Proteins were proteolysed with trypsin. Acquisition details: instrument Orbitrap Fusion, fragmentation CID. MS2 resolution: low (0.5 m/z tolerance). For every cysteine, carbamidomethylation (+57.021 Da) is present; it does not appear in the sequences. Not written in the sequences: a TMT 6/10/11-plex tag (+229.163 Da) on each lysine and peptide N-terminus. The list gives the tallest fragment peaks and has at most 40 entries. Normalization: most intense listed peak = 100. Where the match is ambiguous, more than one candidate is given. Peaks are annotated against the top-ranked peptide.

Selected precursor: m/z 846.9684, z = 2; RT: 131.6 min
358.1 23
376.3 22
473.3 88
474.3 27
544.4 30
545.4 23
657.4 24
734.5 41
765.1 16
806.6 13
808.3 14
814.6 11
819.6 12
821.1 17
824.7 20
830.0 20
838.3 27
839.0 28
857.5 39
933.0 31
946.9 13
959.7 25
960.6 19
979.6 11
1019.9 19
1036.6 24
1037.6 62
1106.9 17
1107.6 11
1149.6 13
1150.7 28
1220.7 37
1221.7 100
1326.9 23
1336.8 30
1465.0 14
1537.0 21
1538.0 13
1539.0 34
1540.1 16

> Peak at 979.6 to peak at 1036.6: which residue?
The gap comes to 57.0. The residue that fits is glycine (G), residue mass 57.0.

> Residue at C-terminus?
That is lysine (K).

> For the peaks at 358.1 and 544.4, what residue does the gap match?
The gap is 186.3, which matches tryptophan (W), residue mass 186.1.

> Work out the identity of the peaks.
b2 = 358.1, y1 = 376.3, y2 = 473.3, y2 M+1 = 474.3, b3 = 544.4, b4 = 657.4, y4 = 734.5, precursor-H2O^2 = 838.3, b7 = 959.7, b7 M+1 = 960.6, y6 = 979.6, y7 = 1036.6, y8 = 1149.6, b9 = 1220.7

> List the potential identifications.
1. GAWLGMNFNPK, secure, 99%

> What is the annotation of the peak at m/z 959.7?
m/z 959.7 corresponds to b7, i.e. the first 7 residues (GAWLGMN), charge 1+.